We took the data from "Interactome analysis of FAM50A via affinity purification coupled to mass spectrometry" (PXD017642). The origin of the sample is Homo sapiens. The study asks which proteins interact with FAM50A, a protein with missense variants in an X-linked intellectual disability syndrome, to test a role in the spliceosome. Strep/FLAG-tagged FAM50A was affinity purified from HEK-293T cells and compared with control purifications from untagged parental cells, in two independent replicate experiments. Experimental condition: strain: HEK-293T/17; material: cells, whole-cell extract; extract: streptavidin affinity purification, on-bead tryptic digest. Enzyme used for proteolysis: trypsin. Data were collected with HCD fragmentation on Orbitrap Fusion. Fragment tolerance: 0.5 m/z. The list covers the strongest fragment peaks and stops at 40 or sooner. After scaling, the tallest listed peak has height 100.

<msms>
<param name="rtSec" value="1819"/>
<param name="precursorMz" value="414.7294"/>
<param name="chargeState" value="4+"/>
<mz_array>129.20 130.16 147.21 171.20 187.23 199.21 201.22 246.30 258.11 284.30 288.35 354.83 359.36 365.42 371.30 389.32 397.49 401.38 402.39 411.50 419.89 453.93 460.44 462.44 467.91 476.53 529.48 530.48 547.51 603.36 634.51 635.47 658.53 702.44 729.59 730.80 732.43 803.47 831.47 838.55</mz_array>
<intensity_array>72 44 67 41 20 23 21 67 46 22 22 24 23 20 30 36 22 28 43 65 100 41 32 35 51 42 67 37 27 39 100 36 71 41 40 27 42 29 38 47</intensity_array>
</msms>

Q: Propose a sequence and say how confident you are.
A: {"LKHEDTNLASSTIVK": 0.99}

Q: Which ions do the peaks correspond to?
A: 129.20 y(1)-H2O | 147.21 y(1) | 246.30 y(2) | 359.36 y(3) | 419.89 b(7)^2+ | 460.44 y(4) | 476.53 b(8)^2+ | 547.51 y(5) | 634.51 y(6) | 635.47 y(6) isotope | 838.55 b(7)

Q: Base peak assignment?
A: m/z 634.51 is assigned as y(6), that is, the last 6 residues (SSTIVK), charge 1+.

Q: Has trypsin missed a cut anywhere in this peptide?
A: No cut occurred after K2, so the count is 1.